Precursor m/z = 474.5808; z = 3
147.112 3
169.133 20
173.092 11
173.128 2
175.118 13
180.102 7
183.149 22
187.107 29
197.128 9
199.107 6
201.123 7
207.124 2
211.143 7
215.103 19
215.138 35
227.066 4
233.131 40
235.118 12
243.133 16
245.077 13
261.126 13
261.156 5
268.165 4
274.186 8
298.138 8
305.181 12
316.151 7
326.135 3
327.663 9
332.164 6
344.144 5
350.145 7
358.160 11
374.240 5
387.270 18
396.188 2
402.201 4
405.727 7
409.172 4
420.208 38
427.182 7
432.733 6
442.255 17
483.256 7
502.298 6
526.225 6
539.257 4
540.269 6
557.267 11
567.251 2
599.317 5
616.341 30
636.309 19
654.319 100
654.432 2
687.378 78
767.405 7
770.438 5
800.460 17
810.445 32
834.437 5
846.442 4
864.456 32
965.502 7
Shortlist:
1. IEDVTPIPHDGTK | very high
Mods: none
Precursor mass error: +0.5 ppm
Share of listed intensity explained: 42%
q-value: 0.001
Residues whose order the peaks leave open: I1-E2, G11-T12
Identified fragments: 147.112 -> y1, 215.138 -> a2, 243.133 -> b2, 298.138 -> internal DVT-18, 305.181 -> y3, 316.151 -> internal DVT, 326.135 -> internal EDV-18, 327.663 -> y6^2, 344.144 -> internal EDV, 350.145 -> internal PHD, 358.160 -> b3, 402.201 -> y4-18, 420.208 -> y4, 432.733 -> y8^2, 483.256 -> y9^2, 539.257 -> y5-18, 540.269 -> b5-18, 557.267 -> y5, 636.309 -> y6-18, 654.319 -> y6, 767.405 -> y7, 846.442 -> y8-18, 864.456 -> y8, 965.502 -> y9

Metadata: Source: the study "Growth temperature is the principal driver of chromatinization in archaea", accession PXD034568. Sample conditions: organism: Methanomassiliicoccus luminyensis; strain: DSM 25720; material: cells; extract: whole cell extract; time: 10 days growth. The digestion used trypsin. Tandem mass spectra were obtained on Q Exactive by means of HCD fragmentation.